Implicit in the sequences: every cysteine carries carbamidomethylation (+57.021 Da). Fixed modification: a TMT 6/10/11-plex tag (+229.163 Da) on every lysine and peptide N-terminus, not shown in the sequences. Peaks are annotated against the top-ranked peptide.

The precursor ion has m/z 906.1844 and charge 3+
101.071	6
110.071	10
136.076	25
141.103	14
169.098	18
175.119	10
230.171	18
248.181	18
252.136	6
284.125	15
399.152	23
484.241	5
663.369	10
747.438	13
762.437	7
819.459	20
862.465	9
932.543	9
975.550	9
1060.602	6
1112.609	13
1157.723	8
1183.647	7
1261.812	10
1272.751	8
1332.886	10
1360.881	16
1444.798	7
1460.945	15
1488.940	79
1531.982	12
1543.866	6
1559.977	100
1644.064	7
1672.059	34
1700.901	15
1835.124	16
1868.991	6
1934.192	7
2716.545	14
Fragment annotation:
ion	m/z
y1	175.119
y8	1157.723
y12	1543.866
b4	663.369
b5	762.437
b6	819.459
b7	932.543
b8	1060.602
b10	1272.751
b12	1444.798
precursor	2716.545
immonium Q	101.071
tag ion	230.171
Likeliest peptide: FTANVGIQIVGDDLTVTNPKR - very likely
Taxon: Homo sapiens
Neutral mass: 2715.531 Da

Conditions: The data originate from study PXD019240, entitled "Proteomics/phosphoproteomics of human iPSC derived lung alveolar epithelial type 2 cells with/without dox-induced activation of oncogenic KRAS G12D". organism=Homo sapiens. Sample details: strain: iPSC line with NKX2-1 GFP and SFTPC tdTomato reporters; material: iPSC-derived alveolar epithelial type 2 cells; genotype: doxycycline-inducible KRAS G12D in AAVS1; extract: whole proteome; tmt mix: doxycycline vs vehicle. Proteins were digested with trypsin. The instrument used was Q Exactive HF-X. Fragment m/z values are singly charged equivalents where a charge could be assigned, and as recorded otherwise.